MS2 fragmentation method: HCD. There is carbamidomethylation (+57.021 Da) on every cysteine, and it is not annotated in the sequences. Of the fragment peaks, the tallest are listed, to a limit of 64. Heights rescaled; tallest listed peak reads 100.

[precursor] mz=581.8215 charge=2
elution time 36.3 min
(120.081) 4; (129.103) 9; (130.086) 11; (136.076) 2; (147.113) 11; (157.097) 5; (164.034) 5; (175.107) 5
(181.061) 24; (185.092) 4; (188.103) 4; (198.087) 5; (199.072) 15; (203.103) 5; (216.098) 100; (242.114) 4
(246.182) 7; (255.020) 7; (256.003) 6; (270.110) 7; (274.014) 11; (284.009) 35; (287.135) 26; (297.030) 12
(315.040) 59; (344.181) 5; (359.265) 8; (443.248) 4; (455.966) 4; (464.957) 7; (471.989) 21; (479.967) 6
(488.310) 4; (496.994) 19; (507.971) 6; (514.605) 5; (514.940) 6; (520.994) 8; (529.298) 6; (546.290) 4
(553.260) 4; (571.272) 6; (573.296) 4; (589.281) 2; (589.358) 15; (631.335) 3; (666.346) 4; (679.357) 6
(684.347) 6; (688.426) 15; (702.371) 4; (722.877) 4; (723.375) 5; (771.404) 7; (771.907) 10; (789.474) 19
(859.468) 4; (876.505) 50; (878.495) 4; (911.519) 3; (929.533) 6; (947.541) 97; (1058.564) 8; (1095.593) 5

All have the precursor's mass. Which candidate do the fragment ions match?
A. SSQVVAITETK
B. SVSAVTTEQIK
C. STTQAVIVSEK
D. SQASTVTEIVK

D, that is, SQASTVTEIVK.

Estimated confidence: 0.99
Matched peaks: 147.113 y(1)+, 246.182 y(2)+, 359.265 y(3)+, 488.310 y(4)+, 589.358 y(5)+, 688.426 y(6)+, 789.474 y(7)+, 876.505 y(8)+, 947.541 y(9)+, 216.098 b(2)+, 287.135 b(3)+, 129.103 y(1)-H2O+, 130.086 y(1)-NH3+, 929.533 y(9)-H2O+, 529.298 y(10)-H2O++, 198.087 b(2)-H2O+, 199.072 b(2)-NH3+, 270.110 b(3)-NH3+, 188.103 a(2)+, 344.181 TEI internal, 443.248 VTEI internal